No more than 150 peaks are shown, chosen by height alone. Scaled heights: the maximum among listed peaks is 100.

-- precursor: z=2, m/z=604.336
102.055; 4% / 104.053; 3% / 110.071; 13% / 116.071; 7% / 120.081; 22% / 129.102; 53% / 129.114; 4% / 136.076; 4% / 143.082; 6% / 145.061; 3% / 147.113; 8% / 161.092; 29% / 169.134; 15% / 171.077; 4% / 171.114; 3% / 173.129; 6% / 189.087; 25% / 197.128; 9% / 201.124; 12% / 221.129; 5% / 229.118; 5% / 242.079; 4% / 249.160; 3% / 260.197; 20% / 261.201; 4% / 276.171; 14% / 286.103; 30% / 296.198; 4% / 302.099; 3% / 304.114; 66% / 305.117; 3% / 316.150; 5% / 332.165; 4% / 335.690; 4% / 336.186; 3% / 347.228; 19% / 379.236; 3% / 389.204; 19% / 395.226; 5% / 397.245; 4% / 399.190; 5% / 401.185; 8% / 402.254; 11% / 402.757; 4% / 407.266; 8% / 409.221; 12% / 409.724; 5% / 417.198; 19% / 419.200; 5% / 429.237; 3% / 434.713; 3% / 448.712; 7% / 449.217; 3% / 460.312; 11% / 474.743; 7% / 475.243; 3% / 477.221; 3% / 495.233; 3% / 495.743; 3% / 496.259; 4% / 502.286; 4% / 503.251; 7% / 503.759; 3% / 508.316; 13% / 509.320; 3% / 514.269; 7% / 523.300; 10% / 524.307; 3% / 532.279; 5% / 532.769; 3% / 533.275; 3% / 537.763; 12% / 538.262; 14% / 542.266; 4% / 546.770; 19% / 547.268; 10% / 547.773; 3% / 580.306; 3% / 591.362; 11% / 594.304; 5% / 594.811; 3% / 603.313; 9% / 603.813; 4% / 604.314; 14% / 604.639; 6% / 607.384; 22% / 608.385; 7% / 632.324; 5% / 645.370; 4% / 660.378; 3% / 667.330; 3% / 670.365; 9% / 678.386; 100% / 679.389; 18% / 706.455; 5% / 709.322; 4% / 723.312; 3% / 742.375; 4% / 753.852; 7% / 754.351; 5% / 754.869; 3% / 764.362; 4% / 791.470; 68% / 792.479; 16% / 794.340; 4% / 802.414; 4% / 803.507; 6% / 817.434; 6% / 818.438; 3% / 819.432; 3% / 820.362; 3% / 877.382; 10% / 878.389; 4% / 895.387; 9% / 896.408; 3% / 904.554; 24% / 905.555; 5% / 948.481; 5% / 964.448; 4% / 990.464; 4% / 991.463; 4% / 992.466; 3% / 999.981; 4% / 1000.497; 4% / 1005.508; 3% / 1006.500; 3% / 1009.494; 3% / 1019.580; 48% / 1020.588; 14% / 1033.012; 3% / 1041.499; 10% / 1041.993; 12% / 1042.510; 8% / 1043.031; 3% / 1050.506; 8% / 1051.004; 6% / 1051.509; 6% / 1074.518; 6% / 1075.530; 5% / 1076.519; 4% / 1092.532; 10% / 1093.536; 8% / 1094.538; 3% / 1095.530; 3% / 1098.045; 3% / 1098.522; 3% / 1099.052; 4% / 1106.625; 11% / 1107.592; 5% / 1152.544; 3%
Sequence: TSDLISMLSLK
Match probability: 0.99
Matched intensity: 48%
Protein match: Uncharacterized protein (Celly_2654, F0R9X6)
Position in protein: 371-381
Protein's organism: Cellulophaga lytica
Order not fixed by the main ion series: T1-S2, S6-M7
Assigned peaks: 104.053 [M immonium]; 129.102 [y(1)-H2O]; 147.113 [y(1)]; 161.092 [a(2)]; 171.077 [b(2)-H2O]; 173.129 [internal IS-CO]; 189.087 [b(2)]; 201.124 [internal IS]; 229.118 [internal DL]; 260.197 [y(2)]; 261.201 [y(2) 13C]; 286.103 [b(3)-H2O]; 304.114 [b(3)]; 305.117 [b(3) 13C]; 316.150 [internal SDL]; 332.165 [internal ISM]; 347.228 [y(3)]; 389.204 [a(4)]; 399.190 [b(4)-H2O]; 417.198 [b(4)]; 429.237 [internal SDLI]; 460.312 [y(4)]; 660.378 [y(6)-H2O]; 678.386 [y(6)]; 679.389 [y(6) 13C]; 791.470 [y(7)]; 792.479 [y(7) 13C]; 904.554 [y(8)]; 905.555 [y(8) 13C]; 1019.580 [y(9)]; 1020.588 [y(9) 13C]

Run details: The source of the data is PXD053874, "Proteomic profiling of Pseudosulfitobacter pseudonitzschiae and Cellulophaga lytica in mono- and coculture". Species listed for the study: Cellulophaga lytica and Pseudosulfitobacter pseudonitzschiae. Experimental condition: material: cells from agar colonies; medium: RMAR agar (1.2% agar). Digestion of the proteins employed trypsin. The fragmentation method was HCD, and the measurements were made on Orbitrap Exploris 480.